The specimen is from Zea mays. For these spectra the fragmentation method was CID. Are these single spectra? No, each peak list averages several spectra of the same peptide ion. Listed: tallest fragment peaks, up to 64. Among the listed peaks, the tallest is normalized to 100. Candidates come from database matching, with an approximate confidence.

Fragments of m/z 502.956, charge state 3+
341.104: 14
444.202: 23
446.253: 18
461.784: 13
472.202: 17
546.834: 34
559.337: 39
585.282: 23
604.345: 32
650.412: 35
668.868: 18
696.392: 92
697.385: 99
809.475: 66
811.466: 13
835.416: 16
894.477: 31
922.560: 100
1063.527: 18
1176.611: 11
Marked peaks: y4 = 446.253, y5 = 559.337, y6 = 696.392, y7 = 809.475, y8 = 922.560, y8++ = 461.784, y10++ = 546.834, y11++ = 604.345, y12++ = 668.868, y13++ = 697.385, b5 = 472.202, b6 = 585.282, b11 = 1176.611, a5 = 444.202
Possible peptides:
- LGEDGILLHIDLAK (prob. 0.99)
Formula: C68H115N17O21 | Monoisotopic mass: 1505.8453 Da